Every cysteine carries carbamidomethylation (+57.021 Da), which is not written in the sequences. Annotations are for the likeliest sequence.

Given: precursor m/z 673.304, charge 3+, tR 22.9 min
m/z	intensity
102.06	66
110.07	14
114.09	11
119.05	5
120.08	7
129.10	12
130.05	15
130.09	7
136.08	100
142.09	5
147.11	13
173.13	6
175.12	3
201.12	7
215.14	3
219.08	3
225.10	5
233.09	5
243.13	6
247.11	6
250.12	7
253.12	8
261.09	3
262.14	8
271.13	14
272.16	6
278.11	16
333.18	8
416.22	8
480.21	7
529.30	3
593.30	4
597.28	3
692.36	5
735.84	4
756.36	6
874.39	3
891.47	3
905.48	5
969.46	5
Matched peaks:
136.08 immonium Y
102.06 immonium E
278.11 int YN
271.13 b2
110.07 immonium H
147.11 y1
129.10 y1-H2O
114.09 a1
333.18 y3
253.12 b2-H2O
262.14 y2
416.22 y4-CH4SO
130.09 y1-NH3
480.21 y4
250.12 int YN-CO
756.36 y6
243.13 a2
142.09 b1
905.48 y8-CH4SO
692.36 y6-CH4SO
225.10 int SH
969.46 y8
593.30 y5
735.84 y12++
874.39 y14++
529.30 y5-CH4SO
219.08 int M[Oxidation]A
597.28 y10++
Best candidate: [Formyl]-LEYNYNSHNVYIM[Oxidation]ADK
Match probability: 0.85
Competing matches: -
PTMs: formylation on the N-terminus and oxidation on M13 | Calculated mass: 2016.8887 Da | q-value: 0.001 | Protein match: Green fluorescent protein (GFP, P42212) | Species: Aequorea victoria | Neutral mass: 2016.890 Da | Stretches of unproven order: Y3-N4, Y5-N6, S7-H8, N9-V10

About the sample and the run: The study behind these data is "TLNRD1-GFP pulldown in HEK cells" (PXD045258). Species sampled: Homo sapiens. The digestion used trypsin. The instrument was Orbitrap Fusion Lumos, and the fragmentation method was HCD.